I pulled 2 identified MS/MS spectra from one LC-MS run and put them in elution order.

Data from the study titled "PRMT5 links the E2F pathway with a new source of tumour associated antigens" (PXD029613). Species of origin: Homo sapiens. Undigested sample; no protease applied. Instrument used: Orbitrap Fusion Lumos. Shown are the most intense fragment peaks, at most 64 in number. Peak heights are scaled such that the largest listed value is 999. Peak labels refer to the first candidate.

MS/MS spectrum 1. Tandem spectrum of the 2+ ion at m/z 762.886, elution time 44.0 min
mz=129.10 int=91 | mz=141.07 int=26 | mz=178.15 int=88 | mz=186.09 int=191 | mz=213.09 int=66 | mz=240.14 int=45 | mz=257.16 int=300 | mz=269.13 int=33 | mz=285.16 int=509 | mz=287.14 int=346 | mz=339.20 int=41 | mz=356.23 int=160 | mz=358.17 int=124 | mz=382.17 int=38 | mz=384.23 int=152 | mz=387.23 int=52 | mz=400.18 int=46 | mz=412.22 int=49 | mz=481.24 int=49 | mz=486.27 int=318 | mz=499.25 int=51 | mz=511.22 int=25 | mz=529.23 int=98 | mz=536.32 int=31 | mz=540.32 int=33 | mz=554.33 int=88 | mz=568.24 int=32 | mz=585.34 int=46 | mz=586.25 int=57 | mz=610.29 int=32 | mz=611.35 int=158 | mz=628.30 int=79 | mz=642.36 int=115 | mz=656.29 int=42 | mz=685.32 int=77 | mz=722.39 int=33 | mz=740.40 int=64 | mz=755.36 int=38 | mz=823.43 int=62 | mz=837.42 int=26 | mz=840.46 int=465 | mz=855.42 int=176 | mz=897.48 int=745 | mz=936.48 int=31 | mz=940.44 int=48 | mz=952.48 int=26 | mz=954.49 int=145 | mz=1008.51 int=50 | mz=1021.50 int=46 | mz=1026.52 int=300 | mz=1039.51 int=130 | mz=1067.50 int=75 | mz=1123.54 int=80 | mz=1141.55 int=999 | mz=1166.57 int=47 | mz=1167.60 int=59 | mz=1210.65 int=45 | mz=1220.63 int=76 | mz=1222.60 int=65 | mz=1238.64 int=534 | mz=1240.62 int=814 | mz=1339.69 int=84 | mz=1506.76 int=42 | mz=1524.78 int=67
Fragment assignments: y3 +PDG-(amid) (287.14), y4 +A (358.17), y5 +K (486.27), y6 +V (585.34), y7 +G (642.36), y9 +PT (840.46), y10 +G (897.48), y11 +E (1026.52), y12 +D (1141.55), y13 +V (1240.62), y14 +V (1339.69), b3 +GGA (186.09), b4 +V (285.16), b5 +V (384.23), b6 +D (499.25), b7 +E (628.30), b8 +G (685.32), b11 +PTG (940.44), b12 +V (1039.51), b13 +K (1167.60), b14 +A (1238.64), y3-H2O (269.13), y9-NH3 (823.43), y9-NH3²⁺ (412.22), y11-H2O (1008.51), y12-H2O (1123.54), y13-H2O (1222.60), b6-H2O (481.24), b7-H2O (610.29), b12-H2O (1021.50), b14-H2O (1220.63), a4 (257.16), a5 (356.23), a14 (1210.65), internal-PD (213.09), internal-PTGVKA (554.33)
Candidate: GGAVVDEGPTGVKAPDG-(amid) (prob. 99%)
Explained intensity: 82%; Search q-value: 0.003; Observed mass: 1523.757 Da

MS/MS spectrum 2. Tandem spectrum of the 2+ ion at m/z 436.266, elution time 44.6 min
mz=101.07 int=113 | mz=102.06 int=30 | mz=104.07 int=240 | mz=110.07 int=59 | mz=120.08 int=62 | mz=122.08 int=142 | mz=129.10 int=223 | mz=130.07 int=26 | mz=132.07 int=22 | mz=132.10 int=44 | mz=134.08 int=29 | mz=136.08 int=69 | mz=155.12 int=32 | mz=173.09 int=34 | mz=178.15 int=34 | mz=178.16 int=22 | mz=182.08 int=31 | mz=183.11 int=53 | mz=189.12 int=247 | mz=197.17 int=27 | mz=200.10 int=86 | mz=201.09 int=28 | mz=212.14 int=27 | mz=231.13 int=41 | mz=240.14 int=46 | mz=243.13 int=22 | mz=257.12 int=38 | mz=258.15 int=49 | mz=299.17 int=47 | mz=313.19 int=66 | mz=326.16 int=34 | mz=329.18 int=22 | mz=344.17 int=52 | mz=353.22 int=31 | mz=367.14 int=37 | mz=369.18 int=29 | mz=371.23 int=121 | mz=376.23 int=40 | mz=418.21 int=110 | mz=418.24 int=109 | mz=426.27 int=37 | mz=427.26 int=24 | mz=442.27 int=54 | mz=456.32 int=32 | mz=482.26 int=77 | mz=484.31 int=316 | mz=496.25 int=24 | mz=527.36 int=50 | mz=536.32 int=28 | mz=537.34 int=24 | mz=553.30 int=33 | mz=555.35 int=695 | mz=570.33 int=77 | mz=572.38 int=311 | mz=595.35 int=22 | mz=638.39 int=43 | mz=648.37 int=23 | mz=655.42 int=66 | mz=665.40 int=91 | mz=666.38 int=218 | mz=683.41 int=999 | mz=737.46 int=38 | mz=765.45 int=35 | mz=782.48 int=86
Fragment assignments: y2 +VA (189.12), b2 +KE (258.15), b3 +I (371.23), b4 +L (484.31), b5 +A (555.35), b6 +Q (683.41), b7 +V (782.48), y3-H2O (299.17), b2-H2O (240.14), b3-H2O (353.22), b5-H2O (537.34), b6-H2O (665.40), b6-NH3 (666.38), b7-NH3 (765.45), a4 (456.32), a5 (527.36), a6 (655.42), internal-AQ (200.10), internal-EI (243.13), internal-LAQ (313.19), internal-ILAQ (426.27), internal-EILA (427.26), immonium Q (101.07), immonium E (102.06)
Candidate: KEILAQVA (prob. 95%)
Explained intensity: 59%; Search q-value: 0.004; Observed mass: 870.517 Da